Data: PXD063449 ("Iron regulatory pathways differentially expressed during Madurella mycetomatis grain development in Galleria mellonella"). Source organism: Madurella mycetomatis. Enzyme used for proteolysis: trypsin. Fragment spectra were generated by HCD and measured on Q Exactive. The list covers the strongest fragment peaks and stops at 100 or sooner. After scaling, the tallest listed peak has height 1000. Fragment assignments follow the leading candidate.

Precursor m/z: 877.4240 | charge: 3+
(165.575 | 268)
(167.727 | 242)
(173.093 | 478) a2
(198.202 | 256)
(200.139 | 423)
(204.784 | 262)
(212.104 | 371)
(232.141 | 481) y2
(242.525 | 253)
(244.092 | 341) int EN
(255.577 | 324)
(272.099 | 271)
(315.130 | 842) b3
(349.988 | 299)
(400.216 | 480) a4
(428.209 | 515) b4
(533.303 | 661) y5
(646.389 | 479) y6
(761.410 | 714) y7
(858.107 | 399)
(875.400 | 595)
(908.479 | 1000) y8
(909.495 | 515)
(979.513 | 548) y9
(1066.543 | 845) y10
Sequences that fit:
#1 AENIIVSDTFLDDMSAFDLTTVGR | 90%
PTMs: none
Precursor error: -3.0 ppm
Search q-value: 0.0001
Taxon: Madurella mycetomatis
Neutral mass: 2629.250 Da